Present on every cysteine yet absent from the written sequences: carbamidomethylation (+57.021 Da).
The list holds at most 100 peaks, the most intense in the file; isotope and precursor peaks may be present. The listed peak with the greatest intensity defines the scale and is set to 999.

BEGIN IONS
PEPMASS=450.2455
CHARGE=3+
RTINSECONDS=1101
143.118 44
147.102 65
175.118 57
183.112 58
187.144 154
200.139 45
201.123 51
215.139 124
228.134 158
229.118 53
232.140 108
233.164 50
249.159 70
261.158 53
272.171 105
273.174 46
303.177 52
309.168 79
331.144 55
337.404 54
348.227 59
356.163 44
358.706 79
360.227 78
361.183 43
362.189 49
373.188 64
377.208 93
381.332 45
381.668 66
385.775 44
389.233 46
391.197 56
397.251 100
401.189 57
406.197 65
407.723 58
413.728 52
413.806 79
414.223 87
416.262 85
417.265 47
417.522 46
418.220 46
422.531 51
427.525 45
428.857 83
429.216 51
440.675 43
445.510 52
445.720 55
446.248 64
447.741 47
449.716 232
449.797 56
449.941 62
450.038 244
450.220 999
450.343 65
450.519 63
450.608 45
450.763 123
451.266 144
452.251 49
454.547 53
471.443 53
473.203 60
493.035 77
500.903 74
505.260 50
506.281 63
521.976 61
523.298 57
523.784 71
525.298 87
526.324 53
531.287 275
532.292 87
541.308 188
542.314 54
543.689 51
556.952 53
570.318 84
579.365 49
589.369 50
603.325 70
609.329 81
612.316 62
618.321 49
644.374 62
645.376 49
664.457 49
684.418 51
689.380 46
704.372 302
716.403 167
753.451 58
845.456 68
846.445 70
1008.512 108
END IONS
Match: LNLYELK(gg)EGR [99%]
Formula: C59H97N17O19; Protein's organism: Homo sapiens; Observed mass: 1347.715 Da; Order taken from the database: Y4-E5
Fragment assignments: y1 175.118, a2 200.139, b2 228.134, y2 232.140, y5 2+ 358.706, y3 361.183, y6-H2O 2+ 414.223, y4 603.325, y9 2+ 618.321, y5 716.403, y7 1008.512

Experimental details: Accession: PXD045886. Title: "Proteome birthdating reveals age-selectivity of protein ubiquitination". Sample: Homo sapiens. Sample details: treatment: vehicle (DMSO). The proteins underwent trypsin digestion. Acquisition: HCD on Orbitrap Fusion Lumos.